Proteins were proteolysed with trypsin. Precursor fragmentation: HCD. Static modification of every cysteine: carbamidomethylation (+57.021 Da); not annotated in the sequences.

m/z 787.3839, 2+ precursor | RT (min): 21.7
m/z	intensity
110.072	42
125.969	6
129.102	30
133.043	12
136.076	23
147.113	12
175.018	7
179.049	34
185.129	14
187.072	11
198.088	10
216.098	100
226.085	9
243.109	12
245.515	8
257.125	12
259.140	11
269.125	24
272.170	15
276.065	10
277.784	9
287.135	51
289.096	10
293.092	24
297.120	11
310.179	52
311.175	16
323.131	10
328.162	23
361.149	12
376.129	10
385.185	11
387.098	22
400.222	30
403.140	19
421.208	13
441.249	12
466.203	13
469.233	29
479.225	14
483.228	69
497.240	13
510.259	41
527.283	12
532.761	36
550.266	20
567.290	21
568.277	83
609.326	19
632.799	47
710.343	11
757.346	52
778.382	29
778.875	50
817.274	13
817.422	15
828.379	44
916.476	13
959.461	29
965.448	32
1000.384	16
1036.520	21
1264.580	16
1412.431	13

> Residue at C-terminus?
Lysine [K].

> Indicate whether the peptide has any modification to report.
Negative.

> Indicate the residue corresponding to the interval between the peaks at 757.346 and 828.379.
The step is 71.033; alanine (A) has residue mass 71.037 and matches it.

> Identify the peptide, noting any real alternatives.
#1 QRDELDAHVAEYK - very high

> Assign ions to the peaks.
110.07: immonium H; 129.10: y1-H2O; 136.08: immonium Y; 147.11: y1; 187.07: internal-DA; 310.18: y2; 421.21: y3-H2O; 483.23: b8++; 510.26: y4; 532.76: b9++; 568.28: b10++; 609.33: y5; 632.80: b11++; 757.35: b6; 778.38: precursor-H2O++; 778.88: precursor-NH3++; 817.42: y7; 828.38: b7; 965.45: b8; 1264.58: b11

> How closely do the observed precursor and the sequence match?
The mass error is 0.0 ppm, as the calculated m/z is 787.3839.

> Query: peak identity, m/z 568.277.
The ion b10++ accounts for m/z 568.277: the first 10 residues (QRDELDAHVA), charge 2+.

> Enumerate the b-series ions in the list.
b6, b7, b8, b9, b10 and b11.

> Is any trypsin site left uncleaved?
1, namely after R2.